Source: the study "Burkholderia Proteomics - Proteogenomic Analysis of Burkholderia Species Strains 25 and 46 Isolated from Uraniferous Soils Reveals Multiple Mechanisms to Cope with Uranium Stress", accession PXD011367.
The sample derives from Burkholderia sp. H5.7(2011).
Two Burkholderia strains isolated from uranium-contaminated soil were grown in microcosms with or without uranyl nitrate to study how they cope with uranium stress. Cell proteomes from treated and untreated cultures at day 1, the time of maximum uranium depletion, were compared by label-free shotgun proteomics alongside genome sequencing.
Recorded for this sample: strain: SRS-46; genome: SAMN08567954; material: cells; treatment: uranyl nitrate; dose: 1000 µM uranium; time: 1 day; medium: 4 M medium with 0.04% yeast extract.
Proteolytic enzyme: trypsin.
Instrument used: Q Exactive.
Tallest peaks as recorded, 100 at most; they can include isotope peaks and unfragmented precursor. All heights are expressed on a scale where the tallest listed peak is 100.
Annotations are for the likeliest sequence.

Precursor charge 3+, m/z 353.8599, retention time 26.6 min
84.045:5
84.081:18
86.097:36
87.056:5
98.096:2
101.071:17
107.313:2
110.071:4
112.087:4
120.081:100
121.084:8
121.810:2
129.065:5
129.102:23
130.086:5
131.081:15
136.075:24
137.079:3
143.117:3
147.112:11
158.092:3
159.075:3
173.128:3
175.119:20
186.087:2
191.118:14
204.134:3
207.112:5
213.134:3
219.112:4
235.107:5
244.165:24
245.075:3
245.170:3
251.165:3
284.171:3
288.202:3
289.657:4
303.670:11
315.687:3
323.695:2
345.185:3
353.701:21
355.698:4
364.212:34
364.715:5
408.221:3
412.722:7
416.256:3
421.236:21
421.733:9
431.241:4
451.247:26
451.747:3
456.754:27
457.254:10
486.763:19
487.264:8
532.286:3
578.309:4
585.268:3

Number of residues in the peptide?
A total of 9 residues.

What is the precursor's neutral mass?
Result 1058.558 Da; calc: (m/z − 1.00728) × 3.

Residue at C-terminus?
R = arginine.

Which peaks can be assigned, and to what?
175.119 y1
251.165 y4++
315.687 y5++
364.212 y6++
421.236 y7++
456.754 y8++
219.112 b2
158.092 y1-NH3
355.698 y6-NH3++
412.722 y7-NH3++
191.118 a2
186.087 internal-AN
84.045 E-H2O immonium
86.097 L/I immonium
87.056 N immonium
112.087 R-NH3 immonium
120.081 F immonium
121.084 F immonium isotope
364.715 y6++ isotope
457.254 y8++ isotope

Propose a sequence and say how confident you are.
FANPEIGRR
Confidence in the match: firm, 98%

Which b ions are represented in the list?
b2.

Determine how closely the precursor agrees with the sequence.
The error is -4.0 ppm, given a calculated m/z of 353.8613.

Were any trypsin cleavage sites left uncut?
No cut occurred after R8, so the count is 1.

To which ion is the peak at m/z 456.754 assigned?
The ion y8++ accounts for m/z 456.754: the last 8 residues (ANPEIGRR), charge 2+.